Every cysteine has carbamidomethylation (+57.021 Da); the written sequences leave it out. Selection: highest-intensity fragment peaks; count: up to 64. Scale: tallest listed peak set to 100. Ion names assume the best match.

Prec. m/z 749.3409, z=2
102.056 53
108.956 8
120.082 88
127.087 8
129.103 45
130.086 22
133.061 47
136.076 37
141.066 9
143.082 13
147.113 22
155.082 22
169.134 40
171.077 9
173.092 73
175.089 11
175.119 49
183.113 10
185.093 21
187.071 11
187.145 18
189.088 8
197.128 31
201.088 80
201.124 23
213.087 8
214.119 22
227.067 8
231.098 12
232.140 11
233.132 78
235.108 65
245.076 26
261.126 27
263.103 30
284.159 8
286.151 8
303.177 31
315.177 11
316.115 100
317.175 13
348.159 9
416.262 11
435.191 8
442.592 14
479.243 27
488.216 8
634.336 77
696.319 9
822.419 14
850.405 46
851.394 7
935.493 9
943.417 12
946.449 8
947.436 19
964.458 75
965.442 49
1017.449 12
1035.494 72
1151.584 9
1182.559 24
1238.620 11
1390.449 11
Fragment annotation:
175.119 → y1
232.140 → y2
303.177 → y3
416.262 → y4
634.336 → y6
850.405 → y8
964.458 → y9
1035.494 → y10
1182.559 → y11
201.088 → b2
316.115 → b3
286.151 → y3-17
946.449 → y9-18
947.436 → y9-17
173.092 → a2
227.067 → int. ED-18
235.108 → int. DF-28
245.076 → int. ED
263.103 → int. DF
102.056 → E immonium
120.082 → F immonium
Putative peptide: AEDFANTDSMIAGR
Estimated confidence: confident
Modified residues: none
Calculated mass: 1496.6566 Da
Mass error: +7.1 ppm
Backbone bonds with an ion: 10 of 13
Looks chimeric with: M(ox)LSSEIETLSASSK (2+), giving y1 147.113, b2 261.126, b3 348.159, b4 435.191, y5 479.243, y8 822.419, y11 1151.584, y12 1238.620

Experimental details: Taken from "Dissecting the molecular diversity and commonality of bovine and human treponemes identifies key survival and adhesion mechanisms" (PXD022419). Digestion was done with trypsin. Acquired on Q Exactive.